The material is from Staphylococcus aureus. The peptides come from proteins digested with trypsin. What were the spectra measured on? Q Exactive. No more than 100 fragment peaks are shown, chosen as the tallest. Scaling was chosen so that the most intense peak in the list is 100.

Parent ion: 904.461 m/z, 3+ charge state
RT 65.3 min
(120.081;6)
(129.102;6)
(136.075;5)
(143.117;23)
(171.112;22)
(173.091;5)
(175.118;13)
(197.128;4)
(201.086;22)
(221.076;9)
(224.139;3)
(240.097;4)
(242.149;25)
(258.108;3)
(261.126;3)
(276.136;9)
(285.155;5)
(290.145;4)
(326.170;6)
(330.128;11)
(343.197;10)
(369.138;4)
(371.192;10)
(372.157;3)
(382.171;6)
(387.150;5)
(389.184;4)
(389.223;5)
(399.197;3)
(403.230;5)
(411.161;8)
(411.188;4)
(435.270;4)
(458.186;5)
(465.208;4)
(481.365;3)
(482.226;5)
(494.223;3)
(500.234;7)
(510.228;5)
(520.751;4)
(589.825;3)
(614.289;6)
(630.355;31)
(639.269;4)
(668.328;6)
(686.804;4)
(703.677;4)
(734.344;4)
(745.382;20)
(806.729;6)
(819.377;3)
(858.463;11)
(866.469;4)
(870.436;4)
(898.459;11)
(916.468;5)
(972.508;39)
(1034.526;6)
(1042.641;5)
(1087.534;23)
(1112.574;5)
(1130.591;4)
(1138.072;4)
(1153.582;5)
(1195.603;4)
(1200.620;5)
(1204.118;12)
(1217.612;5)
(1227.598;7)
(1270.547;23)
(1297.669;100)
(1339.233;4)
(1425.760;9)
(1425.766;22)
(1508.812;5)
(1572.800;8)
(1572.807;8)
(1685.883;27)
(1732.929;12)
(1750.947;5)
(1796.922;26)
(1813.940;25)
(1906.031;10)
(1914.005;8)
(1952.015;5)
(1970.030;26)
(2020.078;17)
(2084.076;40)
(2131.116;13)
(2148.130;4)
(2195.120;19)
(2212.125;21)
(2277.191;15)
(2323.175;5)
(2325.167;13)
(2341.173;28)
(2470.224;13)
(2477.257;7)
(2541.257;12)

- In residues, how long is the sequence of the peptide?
  Residues: 24.

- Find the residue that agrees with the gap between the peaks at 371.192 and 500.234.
  With a residue mass of 129.043, glutamate (E) matches the gap of 129.042.

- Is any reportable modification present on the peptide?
  Yes, this peptide carries oxidation on M12.

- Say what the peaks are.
  y1 (175.118), y2 (290.145), y3 (403.230), y5 (630.355), y6 (745.382), y7 (858.463), y8 (972.508), y9 (1087.534), y10 (1200.620), y11 (1297.669), y12 (1425.766), y13 (1572.807), y14 (1685.883), y15 (1813.940), y17 (1970.030), y18 (2084.076), y19 (2212.125), y20 (2341.173), y21 (2470.224), y22 (2541.257), b2 (171.112), b3 (242.149), b4 (371.192), b5 (500.234), b16++ (870.436), y15-NH3 (1796.922), y17-CH4SO (1906.031), y17-H2O (1952.015), y18-CH4SO (2020.078), y19-CH4SO (2148.130), y19-NH3 (2195.120), y20-H2O (2323.175), y22-CH4SO (2477.257), b3-H2O (224.139), b5-H2O (482.226), a2 (143.117), a4 (343.197), parent-H2O+++ (898.459), AE-CO internal (173.091), AE internal (201.086), EQ-H2O internal (240.097), EQ internal (258.108), LM[Oxidation] internal (261.126), M[Oxidation]K internal (276.136), GVQ internal (285.155), PID internal (326.170), AEE internal (330.128), EEQ-H2O internal (369.138), EEQ internal (387.150), QLM[Oxidation] internal (389.184), LM[Oxidation]K internal (389.223), QNGV internal (399.197), AEEQ internal (458.186)

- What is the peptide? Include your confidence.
  GLAEEQNGVQLM[Oxidation]KPIDNLDNLLDR
ID confidence: confident, 99%
Could also be: none

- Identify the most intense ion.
  The ion y11 accounts for m/z 1297.669: the last 11 residues (PIDNLDNLLDR), charge 1+.

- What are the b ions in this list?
  b2, b3, b4, b5 and b16.

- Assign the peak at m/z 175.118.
  That's y1 at m/z 175.118, in other words the last residue (R), charge 1+.

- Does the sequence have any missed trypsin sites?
  Zero missed sites.